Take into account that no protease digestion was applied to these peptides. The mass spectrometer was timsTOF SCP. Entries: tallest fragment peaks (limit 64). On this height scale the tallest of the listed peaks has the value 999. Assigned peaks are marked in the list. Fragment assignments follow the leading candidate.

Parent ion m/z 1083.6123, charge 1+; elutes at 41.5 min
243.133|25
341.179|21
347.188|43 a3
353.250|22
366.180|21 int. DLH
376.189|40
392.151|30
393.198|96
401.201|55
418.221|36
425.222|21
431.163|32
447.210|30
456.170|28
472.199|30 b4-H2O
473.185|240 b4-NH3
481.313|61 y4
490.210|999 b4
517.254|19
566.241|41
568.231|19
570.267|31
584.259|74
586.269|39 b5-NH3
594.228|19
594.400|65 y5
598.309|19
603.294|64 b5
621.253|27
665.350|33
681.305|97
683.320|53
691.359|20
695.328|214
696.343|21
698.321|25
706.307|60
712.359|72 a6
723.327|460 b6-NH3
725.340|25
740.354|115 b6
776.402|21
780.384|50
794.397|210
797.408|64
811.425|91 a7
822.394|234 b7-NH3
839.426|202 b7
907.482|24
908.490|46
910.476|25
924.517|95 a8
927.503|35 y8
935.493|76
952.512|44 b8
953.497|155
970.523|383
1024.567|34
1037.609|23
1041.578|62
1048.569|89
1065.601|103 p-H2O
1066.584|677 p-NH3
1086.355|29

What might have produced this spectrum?
RMSDLHVLL (prob. 0.99)